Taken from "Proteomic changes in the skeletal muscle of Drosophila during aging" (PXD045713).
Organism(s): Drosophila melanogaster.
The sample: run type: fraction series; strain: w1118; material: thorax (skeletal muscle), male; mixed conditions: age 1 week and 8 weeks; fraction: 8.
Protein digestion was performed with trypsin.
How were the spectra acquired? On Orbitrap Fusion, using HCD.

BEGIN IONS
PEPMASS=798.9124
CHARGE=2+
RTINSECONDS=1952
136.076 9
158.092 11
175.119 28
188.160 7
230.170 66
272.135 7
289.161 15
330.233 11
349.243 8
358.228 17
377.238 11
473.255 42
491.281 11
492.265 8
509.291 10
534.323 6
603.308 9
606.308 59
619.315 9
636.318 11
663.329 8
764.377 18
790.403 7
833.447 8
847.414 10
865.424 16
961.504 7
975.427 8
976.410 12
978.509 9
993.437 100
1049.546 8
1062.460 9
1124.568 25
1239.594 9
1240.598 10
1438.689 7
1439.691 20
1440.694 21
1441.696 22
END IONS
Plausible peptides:
1) (+229.16)-QDYQTLATQSGR | 99%
Modified residues: a TMT 6/10/11-plex tag on the N-terminus
Molecular formula: C64[13C]4H110N19[15N]O24
Calculated mass: 1595.8106 Da
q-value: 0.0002
Order not shown by the fragments: T8-G11
Assignments:
175.12,y1
619.32,y6
833.45,y8
961.50,y9
1124.57,y10
1239.59,y11
358.23,b1
473.26,b2
636.32,b3
764.38,b4
865.42,b5
978.51,b6
1049.55,b7
158.09,y1-NH3
847.41,b5-H2O
330.23,a1
790.40,precursor-NH3++
136.08,Imm-Y
230.17,tag ion
1240.60,y11 isotope